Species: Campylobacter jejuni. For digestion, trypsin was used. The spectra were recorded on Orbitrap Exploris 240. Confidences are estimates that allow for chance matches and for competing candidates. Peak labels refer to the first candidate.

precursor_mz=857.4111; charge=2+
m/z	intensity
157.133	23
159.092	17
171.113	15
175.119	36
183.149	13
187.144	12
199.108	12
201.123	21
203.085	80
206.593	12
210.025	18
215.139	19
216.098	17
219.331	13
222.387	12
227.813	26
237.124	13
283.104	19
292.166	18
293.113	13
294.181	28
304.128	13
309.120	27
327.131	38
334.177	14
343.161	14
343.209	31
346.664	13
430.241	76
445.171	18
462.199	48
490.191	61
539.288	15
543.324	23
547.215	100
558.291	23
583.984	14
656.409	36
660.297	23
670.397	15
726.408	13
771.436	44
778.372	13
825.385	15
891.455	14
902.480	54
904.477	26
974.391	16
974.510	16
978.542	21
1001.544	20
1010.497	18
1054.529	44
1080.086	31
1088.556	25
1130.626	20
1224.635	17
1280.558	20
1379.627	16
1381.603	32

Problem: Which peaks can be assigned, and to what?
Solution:
| m/z | ion |
|---|---|
| 294.18 | y2 |
| 309.12 | b3-H2O |
| 327.13 | b3 |
| 334.18 | int. YGL |
| 462.20 | a4 |
| 490.19 | b4 |
| 547.22 | b5 |
| 558.29 | y4 |
| 660.30 | b6 |
| 778.37 | y6 |
| 891.46 | y7 |
| 1054.53 | y8 |
| 1224.64 | y10 |

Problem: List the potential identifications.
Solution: (-17.03)-QTNYGLYLGYTYKF [very strong]

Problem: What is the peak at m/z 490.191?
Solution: The peak at m/z 490.191 is assigned to b4, which represents the first 4 residues (QTNY), charge 1+.

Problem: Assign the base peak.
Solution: That peak, m/z 547.215, is b5: the first 5 residues (QTNYG), charge 1+.

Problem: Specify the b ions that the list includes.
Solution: b3, b4, b5 and b6.

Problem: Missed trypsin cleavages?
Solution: 1, after K13.